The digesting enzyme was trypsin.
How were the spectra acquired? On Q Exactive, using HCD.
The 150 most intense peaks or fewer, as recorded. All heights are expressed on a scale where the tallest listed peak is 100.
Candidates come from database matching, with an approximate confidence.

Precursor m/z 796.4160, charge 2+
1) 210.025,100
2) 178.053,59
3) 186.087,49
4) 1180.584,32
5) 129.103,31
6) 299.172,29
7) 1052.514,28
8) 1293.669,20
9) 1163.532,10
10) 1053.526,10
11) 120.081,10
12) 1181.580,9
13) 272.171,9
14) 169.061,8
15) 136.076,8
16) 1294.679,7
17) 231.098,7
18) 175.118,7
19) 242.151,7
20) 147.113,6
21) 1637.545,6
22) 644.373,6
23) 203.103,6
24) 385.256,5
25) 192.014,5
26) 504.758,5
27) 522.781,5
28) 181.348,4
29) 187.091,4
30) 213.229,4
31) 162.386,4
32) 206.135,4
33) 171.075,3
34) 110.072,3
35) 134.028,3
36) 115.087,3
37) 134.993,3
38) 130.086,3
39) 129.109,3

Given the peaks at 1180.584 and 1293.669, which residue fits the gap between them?
That is a gap of 113.085, so it matches leucine or isoleucine (L/I) (residue mass 113.084).

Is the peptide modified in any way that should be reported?
Yes, it is modified: carbamidomethylation on C6.

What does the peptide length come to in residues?
The peptide has 14 residues.

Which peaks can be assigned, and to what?
y1 +R (175.118), y2 +P (272.171), y3 +L (385.256), y6 +SAT (644.373), y9 +C[+57.0215]TF (1052.514), y10 +Q (1180.584), y11 +I (1293.669), b2 +GQ (186.087), b3 +I (299.172), y10-NH3 (1163.532), b2-NH3 (169.061), internal QI (242.151), imm. F (120.081), b2 isotope (187.091), y9 isotope (1053.526), y10 isotope (1181.580), y11 isotope (1294.679)

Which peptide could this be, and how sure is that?
1) GQIIQC[+57.0215]TFSATLPR [almost certain]

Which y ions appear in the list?
y1, y2, y3, y6, y9, y10 and y11.

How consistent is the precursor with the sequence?
m/z calculated: 796.4167. Resulting error: -0.9 ppm.